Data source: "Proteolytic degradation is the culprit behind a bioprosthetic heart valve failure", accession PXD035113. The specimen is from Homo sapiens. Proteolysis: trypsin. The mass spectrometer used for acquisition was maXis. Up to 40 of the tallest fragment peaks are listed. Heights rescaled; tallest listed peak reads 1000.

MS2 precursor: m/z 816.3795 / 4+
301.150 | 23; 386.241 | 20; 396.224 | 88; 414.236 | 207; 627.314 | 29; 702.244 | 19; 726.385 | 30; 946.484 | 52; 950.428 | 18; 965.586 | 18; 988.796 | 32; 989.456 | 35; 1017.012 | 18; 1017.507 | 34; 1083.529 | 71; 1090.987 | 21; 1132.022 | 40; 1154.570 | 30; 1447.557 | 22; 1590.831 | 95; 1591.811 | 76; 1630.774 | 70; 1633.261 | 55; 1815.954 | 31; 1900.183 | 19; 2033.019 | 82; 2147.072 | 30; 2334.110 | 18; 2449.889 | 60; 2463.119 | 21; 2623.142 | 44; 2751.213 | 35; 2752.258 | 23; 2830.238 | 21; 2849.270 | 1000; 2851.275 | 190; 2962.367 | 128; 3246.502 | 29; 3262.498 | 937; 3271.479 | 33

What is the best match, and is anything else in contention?
1) GDKLPEC[Carbamidomethyl]EADDGC[Carbamidomethyl]PKPPEIAHGYVEHSVR (confidence 99%)

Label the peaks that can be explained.
301.150 -> b3+, 386.241 -> a4+, 396.224 -> b4-H2O+, 414.236 -> b4+, 627.314 -> y5+, 702.244 -> internal PEC[Carbamidomethyl]EAD, 726.385 -> y6+, 946.484 -> y8+, 950.428 -> y25+++, 1017.012 -> y18++, 1017.507 -> y18++ isotope, 1083.529 -> y9+, 1132.022 -> y20++, 1154.570 -> y10+, 1447.557 -> b13+, 1590.831 -> y14+, 1815.954 -> y16+, 2033.019 -> y18+, 2334.110 -> y21+, 2463.119 -> y22+, 2623.142 -> y23+, 2752.258 -> y24+, 2849.270 -> y25+, 2962.367 -> y26+, 3262.498 -> parent+